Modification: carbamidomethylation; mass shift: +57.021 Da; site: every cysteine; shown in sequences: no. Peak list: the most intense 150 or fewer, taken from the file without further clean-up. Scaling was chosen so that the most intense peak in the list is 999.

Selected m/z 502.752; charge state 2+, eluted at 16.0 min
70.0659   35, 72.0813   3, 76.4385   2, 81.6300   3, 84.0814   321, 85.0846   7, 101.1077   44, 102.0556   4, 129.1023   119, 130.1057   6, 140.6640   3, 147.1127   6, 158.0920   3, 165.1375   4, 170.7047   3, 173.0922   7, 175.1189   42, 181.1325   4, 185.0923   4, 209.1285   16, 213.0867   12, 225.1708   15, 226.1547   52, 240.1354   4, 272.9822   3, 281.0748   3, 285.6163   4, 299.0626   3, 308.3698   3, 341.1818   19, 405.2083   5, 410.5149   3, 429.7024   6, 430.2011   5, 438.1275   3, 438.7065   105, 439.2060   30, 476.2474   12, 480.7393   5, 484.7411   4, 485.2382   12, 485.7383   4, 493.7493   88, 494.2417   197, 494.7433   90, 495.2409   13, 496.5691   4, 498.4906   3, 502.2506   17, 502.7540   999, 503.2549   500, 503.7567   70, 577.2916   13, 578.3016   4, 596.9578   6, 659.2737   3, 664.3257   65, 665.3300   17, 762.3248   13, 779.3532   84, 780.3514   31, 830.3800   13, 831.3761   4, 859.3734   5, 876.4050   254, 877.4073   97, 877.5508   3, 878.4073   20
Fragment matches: 175.12 y1 +R, 405.21 y3 +TE, 476.25 y4 +A, 577.29 y5 +T, 664.33 y6 +S, 779.35 y7 +D, 876.41 y8 +P, 438.71 y8 2+, 226.15 b2 +KP, 341.18 b3 +D, 158.09 y1-NH3, 762.32 y7-NH3, 859.37 y8-NH3, 429.70 y8-H2O 2+, 209.13 b2-NH3, 101.11 a1, 493.75 p-H2O 2+, 494.24 p-NH3 2+, 502.75 p 2+, 173.09 internal TA, 185.09 internal PD-CO, 213.09 internal PD, 70.07 imm(P), 84.08 imm(K-NH3), 102.06 imm(E), 85.08 imm(K-NH3) 13C, 430.20 y8-H2O 2+ 13C, 439.21 y8 2+ 13C, 494.74 p-NH3 2+ 13C, 495.24 p-NH3 2+ 13C2, 503.25 p 2+ 13C, 503.76 p 2+ 13C2, 665.33 y6 13C, 780.35 y7 13C, 877.41 y8 13C, 878.41 y8 13C2
Rank 1: KPDSTATER
Estimated confidence: 0.99
Other candidates: none close
Formula: C40H69N13O17
Calculated mass: 1003.4934 Da
Backbone bonds with an ion: 7 of 8
From protein: Serum response factor-binding protein 1 (SRFBP1, Q8NEF9)
Location: 90-98
Protein's organism: Homo sapiens
Observed mass: 1003.489 Da

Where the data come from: The material is from Homo sapiens. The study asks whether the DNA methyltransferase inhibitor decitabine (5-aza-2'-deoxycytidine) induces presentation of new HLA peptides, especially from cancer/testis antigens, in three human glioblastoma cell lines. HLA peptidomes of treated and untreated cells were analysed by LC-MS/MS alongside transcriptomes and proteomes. Conditions of this sample: material: glioblastoma cell line cells. How were the ions fragmented? By HCD.